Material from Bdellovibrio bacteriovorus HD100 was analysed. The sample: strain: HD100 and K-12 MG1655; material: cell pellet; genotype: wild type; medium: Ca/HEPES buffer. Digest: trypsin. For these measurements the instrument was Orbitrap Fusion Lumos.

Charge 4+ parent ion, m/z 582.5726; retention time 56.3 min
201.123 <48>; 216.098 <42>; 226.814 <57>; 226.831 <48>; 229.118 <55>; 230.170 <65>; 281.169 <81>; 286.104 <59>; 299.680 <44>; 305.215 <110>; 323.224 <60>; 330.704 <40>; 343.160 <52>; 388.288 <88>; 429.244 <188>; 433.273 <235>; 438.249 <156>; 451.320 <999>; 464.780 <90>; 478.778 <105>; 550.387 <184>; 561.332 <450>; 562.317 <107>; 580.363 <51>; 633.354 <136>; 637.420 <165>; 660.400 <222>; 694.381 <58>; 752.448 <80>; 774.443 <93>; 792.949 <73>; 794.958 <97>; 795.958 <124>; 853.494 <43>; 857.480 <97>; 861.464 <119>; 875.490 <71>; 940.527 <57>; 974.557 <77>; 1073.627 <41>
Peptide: (+304.21)-QQVNTVVENASTDSVK(+304.21)
ID confidence: 99%
Alternative assignments: n/a
Molecular formula: C86[13C]14H169N23[15N]4O35
From protein: Putative regulator for granula-associated protein (Bd0223, Q6MR75)
Position in protein: 116-131
Protein's organism: Bdellovibrio bacteriovorus
What each peak is:
201.123 <48> = internal TV; 216.098 <42> = internal NT; 226.814 <57> = unassigned; 226.831 <48> = unassigned; 229.118 <55> = internal VE; 230.170 <65> = unassigned; 281.169 <81> = unassigned; 286.104 <59> = unassigned; 299.680 <44> = unassigned; 305.215 <110> = whole tag; 323.224 <60> = unassigned; 330.704 <40> = unassigned; 343.160 <52> = internal VEN; 388.288 <88> = unassigned; 429.244 <188> = unassigned; 433.273 <235> = b1+; 438.249 <156> = unassigned; 451.320 <999> = y1+; 464.780 <90> = unassigned; 478.778 <105> = unassigned; 550.387 <184> = y2+; 561.332 <450> = b2+; 562.317 <107> = unassigned; 580.363 <51> = unassigned; 633.354 <136> = unassigned; 637.420 <165> = y3+; 660.400 <222> = b3+; 694.381 <58> = unassigned; 752.448 <80> = y4+; 774.443 <93> = b4+; 792.949 <73> = unassigned; 794.958 <97> = unassigned; 795.958 <124> = unassigned; 853.494 <43> = y5+; 857.480 <97> = b5-H2O+; 861.464 <119> = unassigned; 875.490 <71> = b5+; 940.527 <57> = y6+; 974.557 <77> = b6+; 1073.627 <41> = b7+